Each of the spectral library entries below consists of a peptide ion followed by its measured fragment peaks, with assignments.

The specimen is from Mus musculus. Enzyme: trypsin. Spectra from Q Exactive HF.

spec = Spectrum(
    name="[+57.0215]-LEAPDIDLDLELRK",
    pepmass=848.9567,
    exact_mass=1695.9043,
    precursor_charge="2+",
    Mz=np.array([120.081, 129.102, 130.087, 136.076, 143.118, 147.113, 159.091, 171.113, 175.119, 185.092, 201.124, 213.087, 218.150, 224.096, 227.139, 255.134, 272.160, 284.124, 288.203, 290.114, 298.178, 300.155, 303.214, 318.109, 326.171, 369.213, 371.193, 410.204, 416.298, 441.197, 512.235, 530.331, 545.342, 658.426, 669.303, 685.440, 718.321, 758.441, 773.452, 813.492, 873.467, 886.537, 986.561, 1001.563, 1017.587, 1018.586, 1071.598, 1114.648, 1116.644, 1180.625, 1181.638, 1198.634, 1201.540, 1229.673, 1257.711, 1269.662, 1308.707, 1309.699, 1326.726, 1329.723, 1380.728, 1397.757, 1508.804, 1526.805]),
    rel=np.array([3, 5, 2, 5, 76, 3, 4, 2, 4, 2, 2, 13, 2, 3, 4, 6, 49, 5, 3, 4, 2, 61, 2, 4, 5, 2, 12, 2, 10, 8, 3, 5, 4, 24, 4, 3, 3, 7, 10, 3, 6, 30, 8, 25, 3, 7, 3, 30, 2, 2, 3, 16, 4, 17, 2, 7, 3, 5, 100, 3, 4, 38, 2, 8]),
    assignment=["", "y1-H2O+", "y1-NH3+", "", "a1+", "y1+", "", "b1+", "", "internal-PD-CO", "", "internal-PD", "", "", "", "", "a2+", "internal-APD", "", "", "", "b2+", "y2+", "", "internal-PDI", "", "b3+", "", "y3+", "internal-PDID", "", "", "y4+", "y5+", "", "", "", "", "y6+", "", "", "y7+", "", "y8+", "", "", "", "y9+", "", "", "", "", "", "y10+", "", "", "y11-H2O+", "y11-NH3+", "y11+", "", "y12-NH3+", "y12+", "y13-H2O+", "y13+"]
)
Estimated confidence: good, 85%

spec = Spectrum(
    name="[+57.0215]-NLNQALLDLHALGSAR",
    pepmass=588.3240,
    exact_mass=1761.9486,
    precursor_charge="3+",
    Mz=np.array([127.050, 129.102, 132.077, 141.102, 142.085, 143.118, 144.077, 157.134, 159.092, 169.133, 172.072, 175.119, 185.129, 195.113, 197.128, 211.108, 212.139, 226.082, 228.133, 240.135, 243.109, 251.150, 256.166, 257.161, 261.156, 268.130, 285.156, 297.119, 297.191, 308.124, 314.146, 325.187, 342.203, 366.179, 390.209, 395.240, 401.287, 402.215, 427.230, 437.216, 438.270, 470.253, 503.293, 550.298, 574.331, 585.337, 646.370, 656.374, 663.385, 674.376, 703.392, 711.391, 717.418, 774.437, 788.456, 824.472, 889.462, 939.499, 956.544, 1004.488, 1052.590, 1062.571, 1165.667, 1236.704]),
    rel=np.array([42, 7, 9, 7, 5, 24, 17, 13, 14, 8, 18, 14, 13, 6, 7, 8, 10, 10, 6, 14, 26, 5, 4, 52, 10, 3, 10, 9, 4, 3, 22, 37, 8, 8, 23, 13, 3, 8, 3, 9, 19, 9, 40, 9, 78, 10, 9, 10, 4, 4, 3, 100, 4, 7, 4, 70, 9, 45, 3, 7, 76, 5, 54, 25]),
    assignment=["", "", "", "", "", "", "a1+", "internal-AL-CO", "", "", "b1+", "y1+", "internal-AL", "", "", "", "", "", "internal-LN", "", "internal-NQ", "internal-LH", "", "a2+", "", "b2-NH3+", "b2+", "", "", "", "internal-NQA", "", "internal-LLD", "internal-DLH", "y4+", "", "", "", "internal-LNQA", "internal-DLHA", "", "y9++", "y5+", "", "y6+", "", "", "", "", "y13-NH3++", "", "", "", "", "", "b7+", "", "b8+", "", "", "b9+", "", "y11+", "y12+"]
)
Estimated confidence: good, 85%